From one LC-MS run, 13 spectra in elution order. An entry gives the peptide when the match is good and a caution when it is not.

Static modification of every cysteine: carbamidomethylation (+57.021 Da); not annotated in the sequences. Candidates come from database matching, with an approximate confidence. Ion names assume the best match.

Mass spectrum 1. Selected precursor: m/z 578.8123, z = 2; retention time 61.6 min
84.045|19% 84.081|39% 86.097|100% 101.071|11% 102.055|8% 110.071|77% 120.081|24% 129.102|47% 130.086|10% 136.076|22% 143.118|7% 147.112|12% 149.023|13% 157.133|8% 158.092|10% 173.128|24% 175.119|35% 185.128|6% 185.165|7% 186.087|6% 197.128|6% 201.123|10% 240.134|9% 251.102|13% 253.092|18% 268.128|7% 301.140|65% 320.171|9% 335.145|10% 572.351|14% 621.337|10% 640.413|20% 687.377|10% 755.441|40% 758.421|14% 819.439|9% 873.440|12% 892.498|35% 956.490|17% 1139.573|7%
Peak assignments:
ion	m/z
y1 +R	175.119
y7	819.439
y8 +H	956.490
b2 +SL	201.123
y1-NH3	158.092
y6-CH4SO	640.413
y6-NH3	687.377
y7-CH4SO	755.441
y8-CH4SO	892.498
b3-H2O	320.171
a2	173.128
imm(L/I)	86.097
imm(H)	110.071
Possible peptides:
  SLHDAIM(ox)VVR - strong
Molecular formula: C49H85N15O15S | Neutral mass: 1155.610 Da

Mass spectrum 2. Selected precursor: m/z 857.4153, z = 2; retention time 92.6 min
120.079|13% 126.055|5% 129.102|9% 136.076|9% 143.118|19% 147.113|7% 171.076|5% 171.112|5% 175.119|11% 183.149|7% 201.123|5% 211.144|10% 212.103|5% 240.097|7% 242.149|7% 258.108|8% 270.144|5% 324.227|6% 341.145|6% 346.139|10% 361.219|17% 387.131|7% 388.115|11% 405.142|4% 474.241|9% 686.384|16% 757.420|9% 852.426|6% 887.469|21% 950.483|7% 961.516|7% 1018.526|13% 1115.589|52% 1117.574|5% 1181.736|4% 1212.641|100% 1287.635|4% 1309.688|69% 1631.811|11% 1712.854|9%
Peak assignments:
ion	m/z
y1 +R	175.119
y3 +VS	361.219
y6 +PID	686.384
y7 +A	757.420
y9 +GF	961.516
y10 +G	1018.526
y11 +P	1115.589
y12 +P	1212.641
y13 +P	1309.688
b2 +QE	258.108
b3 +M(ox)	405.142
y8-NH3	887.469
b2-H2O	240.097
b3-CH4SO	341.145
b3-H2O	387.131
b3-NH3	388.115
internal PI-CO	183.149
internal PI	211.144
internal PGG	212.103
imm(F)	120.079
Possible peptides:
  QEM(ox)PPPGGFAPIDVSR - very strong
Molecular formula: C75H116N20O24S | Neutral mass: 1712.816 Da

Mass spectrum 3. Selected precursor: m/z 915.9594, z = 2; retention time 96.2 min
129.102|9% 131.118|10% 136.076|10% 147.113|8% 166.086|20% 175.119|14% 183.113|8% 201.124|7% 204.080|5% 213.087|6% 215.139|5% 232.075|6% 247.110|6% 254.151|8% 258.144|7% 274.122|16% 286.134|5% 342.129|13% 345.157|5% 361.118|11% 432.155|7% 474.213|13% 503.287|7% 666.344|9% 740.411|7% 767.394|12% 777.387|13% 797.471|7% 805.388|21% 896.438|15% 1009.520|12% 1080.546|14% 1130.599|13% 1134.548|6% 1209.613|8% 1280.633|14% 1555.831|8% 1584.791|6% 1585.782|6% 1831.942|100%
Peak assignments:
ion	m/z
y1 +K	147.113
y7	740.411
y10 +YNL	1130.599
y14	1584.791
b2 +VM(ox)	247.110
y1-H2O	129.102
b2-CH4SO	183.113
imm(Y)	136.076
y14 isotope	1585.782
Possible peptides:
  VM(ox)PDEIYNLAAQSHVK - strong
Molecular formula: C80H127N21O26S | Neutral mass: 1829.904 Da

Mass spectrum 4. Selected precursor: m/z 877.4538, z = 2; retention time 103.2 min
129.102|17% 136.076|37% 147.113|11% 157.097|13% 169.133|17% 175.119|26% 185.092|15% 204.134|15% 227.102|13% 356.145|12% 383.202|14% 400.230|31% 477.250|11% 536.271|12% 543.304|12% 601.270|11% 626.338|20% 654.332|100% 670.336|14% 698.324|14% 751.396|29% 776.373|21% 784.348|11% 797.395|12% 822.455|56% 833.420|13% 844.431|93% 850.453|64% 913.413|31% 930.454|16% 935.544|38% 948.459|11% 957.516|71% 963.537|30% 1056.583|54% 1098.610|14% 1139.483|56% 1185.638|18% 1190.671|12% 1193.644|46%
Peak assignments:
ion	m/z
y1 +R	175.119
y3 +PQ	400.230
y7	844.431
y8 +L	957.516
y9 +V	1056.583
y10 +H	1193.644
b2 +SP	185.092
b6	698.324
b7 +V	797.395
y3-NH3	383.202
a2	157.097
Possible peptides:
  SPFTQHVLPAFEPQR - very strong
Molecular formula: C81H120N22O22 | Neutral mass: 1752.893 Da

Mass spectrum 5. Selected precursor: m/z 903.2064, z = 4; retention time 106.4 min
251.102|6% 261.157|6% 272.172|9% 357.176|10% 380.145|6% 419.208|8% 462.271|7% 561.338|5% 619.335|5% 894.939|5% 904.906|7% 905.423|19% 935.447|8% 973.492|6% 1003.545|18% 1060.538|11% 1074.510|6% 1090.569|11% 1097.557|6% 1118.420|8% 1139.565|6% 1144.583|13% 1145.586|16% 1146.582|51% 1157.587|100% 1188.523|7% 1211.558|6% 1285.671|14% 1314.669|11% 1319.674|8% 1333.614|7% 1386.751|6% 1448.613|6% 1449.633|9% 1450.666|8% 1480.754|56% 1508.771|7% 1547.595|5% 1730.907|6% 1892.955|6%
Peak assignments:
ion	m/z
y4	462.271
y5 +V	561.338
y9	973.492
y10 +S	1060.538
y11 +P	1157.587
y12 +K	1285.671
y13 +T	1386.751
y17	1892.955
y11-H2O	1139.565
internal YTD	380.145
Possible peptides:
  LTQTALVHYTDVSCQYTELTKPSSTSHVVTSR - strong
Molecular formula: C155H249N43O54S | Neutral mass: 3608.796 Da

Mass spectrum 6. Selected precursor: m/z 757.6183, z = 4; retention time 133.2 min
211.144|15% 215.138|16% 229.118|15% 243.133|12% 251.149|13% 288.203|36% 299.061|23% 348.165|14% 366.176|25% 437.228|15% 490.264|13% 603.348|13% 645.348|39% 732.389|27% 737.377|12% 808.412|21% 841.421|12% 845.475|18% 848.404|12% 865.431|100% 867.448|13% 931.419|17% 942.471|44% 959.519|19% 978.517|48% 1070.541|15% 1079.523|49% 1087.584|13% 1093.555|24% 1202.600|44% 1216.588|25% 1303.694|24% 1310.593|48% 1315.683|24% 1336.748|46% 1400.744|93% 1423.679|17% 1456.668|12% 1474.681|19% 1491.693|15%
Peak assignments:
ion	m/z
y5	645.348
y6 +Y	808.412
y7 +G	865.431
y8 +I	978.517
y11 +GCD	1310.593
y12 +L	1423.679
b2 +EV	229.118
b3 +H	366.176
b14	1491.693
y7-NH3	848.404
b3-H2O	348.165
b14-NH3	1474.681
Possible peptides:
  EVHLKPDSNWGGNGLLGCDIGYGYLHR - strong
Molecular formula: C134H199N39O40S | Neutral mass: 3026.444 Da

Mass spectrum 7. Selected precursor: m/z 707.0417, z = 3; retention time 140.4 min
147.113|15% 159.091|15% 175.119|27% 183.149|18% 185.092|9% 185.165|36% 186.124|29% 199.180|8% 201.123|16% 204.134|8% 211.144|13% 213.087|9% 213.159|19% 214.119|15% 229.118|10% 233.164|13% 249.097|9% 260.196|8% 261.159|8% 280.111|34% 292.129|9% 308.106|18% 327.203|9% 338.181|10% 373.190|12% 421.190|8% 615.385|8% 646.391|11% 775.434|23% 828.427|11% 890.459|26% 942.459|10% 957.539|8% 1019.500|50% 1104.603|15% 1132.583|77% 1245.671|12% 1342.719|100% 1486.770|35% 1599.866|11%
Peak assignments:
ion	m/z
y1 +R	175.119
y5	646.391
y6 +E	775.434
y7 +D	890.459
y8 +E	1019.500
y9 +L	1132.583
y10 +I	1245.671
y11 +P	1342.719
y13 +GS	1486.770
y14 +I	1599.866
b2 +IV	213.159
b3 +C	373.190
y3-H2O^2	186.124
a2	185.165
internal PI-CO	183.149
internal SP	185.092
internal PI	211.144
internal FI-CO	233.164
internal FI	261.159
internal CF-CO	280.111
internal CF	308.106
internal CFI	421.190
Possible peptides:
  IVCFIGSPILEDEKELTR - very strong
Molecular formula: C94H155N23O30S | Neutral mass: 2118.103 Da

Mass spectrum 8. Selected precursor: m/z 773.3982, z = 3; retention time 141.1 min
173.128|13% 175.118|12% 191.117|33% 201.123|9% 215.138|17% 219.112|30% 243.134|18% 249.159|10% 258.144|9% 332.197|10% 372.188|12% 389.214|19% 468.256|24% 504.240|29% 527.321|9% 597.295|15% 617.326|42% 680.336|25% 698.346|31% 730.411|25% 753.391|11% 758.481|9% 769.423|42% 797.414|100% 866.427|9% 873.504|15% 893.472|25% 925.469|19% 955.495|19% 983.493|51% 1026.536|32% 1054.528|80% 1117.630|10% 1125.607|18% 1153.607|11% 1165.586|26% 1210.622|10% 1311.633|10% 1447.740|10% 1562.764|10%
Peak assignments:
ion	m/z
y3 +NQK	389.214
y4 +D	504.240
y5 +L	617.326
y6 +I	730.411
y7 +Y	893.472
y10 +GSQ	1165.586
b4	468.256
b5 +E	597.295
b6 +T	698.346
b7 +V	797.414
b8 +W	983.493
b9 +A	1054.528
b10 +V	1153.607
b11 +G	1210.622
y2-NH3	258.144
y3-NH3	372.188
b6-H2O	680.336
a7	769.423
a8	955.495
a9	1026.536
a10	1125.607
internal TV-CO	173.128
internal TV	201.123
Possible peptides:
  RVPDETVWAVGSQYILDNQK - very strong
Molecular formula: C103H160N28O33 | Neutral mass: 2317.173 Da

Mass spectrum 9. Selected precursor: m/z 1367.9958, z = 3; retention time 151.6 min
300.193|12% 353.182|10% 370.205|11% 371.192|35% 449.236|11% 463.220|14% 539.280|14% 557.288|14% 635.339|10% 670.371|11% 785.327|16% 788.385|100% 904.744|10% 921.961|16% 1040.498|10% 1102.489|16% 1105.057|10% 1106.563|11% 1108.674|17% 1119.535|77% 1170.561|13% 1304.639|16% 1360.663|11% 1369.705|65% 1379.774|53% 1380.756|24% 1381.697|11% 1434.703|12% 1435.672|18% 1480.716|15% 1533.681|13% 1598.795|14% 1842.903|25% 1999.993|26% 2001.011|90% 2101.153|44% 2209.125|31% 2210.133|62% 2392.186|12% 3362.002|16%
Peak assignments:
ion	m/z
y4	449.236
y6 +SV	635.339
y11	1119.535
y14 +LTF	1480.716
y18	1842.903
y18^2	921.961
y22	2209.125
y22^2	1105.057
b3 +SVL	300.193
b5 +EQ	557.288
b6 +I	670.371
b11	1170.561
y11-NH3	1102.489
b5-H2O	539.280
internal LEQ-H2O	353.182
internal LEQ	371.192
y22 isotope	2210.133
Possible peptides:
  SVLEQIQNGSNPTQM(ox)SYPVGIGPAHLTFPGSNESVNSTK - strong
Molecular formula: C176H277N49O62S | Neutral mass: 4100.966 Da

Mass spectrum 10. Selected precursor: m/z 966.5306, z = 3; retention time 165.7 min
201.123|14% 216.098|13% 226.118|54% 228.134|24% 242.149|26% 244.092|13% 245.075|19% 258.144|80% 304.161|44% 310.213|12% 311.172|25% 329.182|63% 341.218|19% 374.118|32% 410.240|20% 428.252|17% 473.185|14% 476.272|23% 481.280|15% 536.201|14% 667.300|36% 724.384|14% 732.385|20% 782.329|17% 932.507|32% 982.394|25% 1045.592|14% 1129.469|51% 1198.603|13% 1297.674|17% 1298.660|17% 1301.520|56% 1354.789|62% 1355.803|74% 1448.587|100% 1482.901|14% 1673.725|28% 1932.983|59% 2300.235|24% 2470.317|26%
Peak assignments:
ion	m/z
y4	476.272
y6 +QQ	732.385
y8 +SI	932.507
y9 +I	1045.592
y12 +PLV	1354.789
y13 +K	1482.901
y21	2300.235
y23 +AV	2470.317
b3 +SVA	258.144
b4 +A	329.182
b5 +V	428.252
b4-H2O	311.172
b5-H2O	410.240
b6-H2O	481.280
internal VAA	242.149
internal PLV	310.213
internal VAAV	341.218
y12 isotope	1355.803
Possible peptides:
  SVAAVAVTDSEGSQLKPLVISIQQSIEK - strong
Molecular formula: C126H217N33O44 | Neutral mass: 2896.570 Da

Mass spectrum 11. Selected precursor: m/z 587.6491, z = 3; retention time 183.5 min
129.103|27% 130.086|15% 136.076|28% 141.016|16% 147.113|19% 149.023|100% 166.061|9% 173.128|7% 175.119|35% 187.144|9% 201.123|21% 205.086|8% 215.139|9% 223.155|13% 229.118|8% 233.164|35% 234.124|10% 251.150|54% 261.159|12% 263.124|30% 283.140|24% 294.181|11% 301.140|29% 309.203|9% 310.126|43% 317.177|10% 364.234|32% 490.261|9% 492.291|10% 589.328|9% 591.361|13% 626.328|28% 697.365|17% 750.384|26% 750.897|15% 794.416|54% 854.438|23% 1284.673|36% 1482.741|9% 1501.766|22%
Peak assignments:
ion	m/z
y1 +K	147.113
y2 +F	294.181
y6	697.365
y7 +P	794.416
b2 +LH	251.150
b3 +L	364.234
b5 +FD	626.328
b7 +ID	854.438
y1-H2O	129.103
y1-NH3	130.086
a2	223.155
internal PGQ	283.140
Possible peptides:
  LHLFDIDIPGQFAFK - very strong
Molecular formula: C86H125N19O21 | Neutral mass: 1759.925 Da

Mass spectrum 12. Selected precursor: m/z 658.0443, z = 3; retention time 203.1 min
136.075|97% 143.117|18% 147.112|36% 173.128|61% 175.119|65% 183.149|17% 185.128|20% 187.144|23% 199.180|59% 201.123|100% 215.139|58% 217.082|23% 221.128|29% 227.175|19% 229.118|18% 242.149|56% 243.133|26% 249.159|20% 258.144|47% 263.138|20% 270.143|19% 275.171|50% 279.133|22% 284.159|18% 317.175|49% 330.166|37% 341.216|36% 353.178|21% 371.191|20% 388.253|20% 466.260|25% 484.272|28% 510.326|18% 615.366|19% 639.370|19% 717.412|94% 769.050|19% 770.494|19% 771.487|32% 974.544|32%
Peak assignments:
ion	m/z
y1 +K	147.112
y2 +Q	275.171
y3 +L	388.253
y6 +SEL	717.412
b2 +IS	201.123
b6	615.366
y2-NH3	258.144
b3-H2O	270.143
b5-H2O	484.272
a2	173.128
internal LSE	330.166
Possible peptides:
  ISSLTLLEVADLSELLQK - strong
Molecular formula: C88H154N20O30 | Neutral mass: 1971.111 Da

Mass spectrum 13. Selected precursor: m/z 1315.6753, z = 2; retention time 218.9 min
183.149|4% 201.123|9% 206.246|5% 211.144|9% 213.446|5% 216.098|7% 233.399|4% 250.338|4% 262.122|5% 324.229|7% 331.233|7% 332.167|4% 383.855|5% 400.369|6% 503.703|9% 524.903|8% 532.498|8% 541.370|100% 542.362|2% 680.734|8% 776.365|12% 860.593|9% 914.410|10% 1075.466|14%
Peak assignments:
ion	m/z
y3 +LAK	331.233
y5 +PL	541.370
b2 +VT	201.123
internal IP-CO	183.149
internal IP	211.144
internal NT	216.098
internal IPL	324.229
Possible peptides:
  VTVNTNFTSTIDFMEEFIPLLAK - weak
Neutral mass: 2629.336 Da

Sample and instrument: This sample is of Schistosoma mansoni origin. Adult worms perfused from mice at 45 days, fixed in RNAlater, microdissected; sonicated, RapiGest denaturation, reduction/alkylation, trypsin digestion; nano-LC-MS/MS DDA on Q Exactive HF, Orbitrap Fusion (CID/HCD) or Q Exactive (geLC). Recorded for this sample: material: male head; time: adult, 45 days after mouse infection; sex: male. enzyme=trypsin.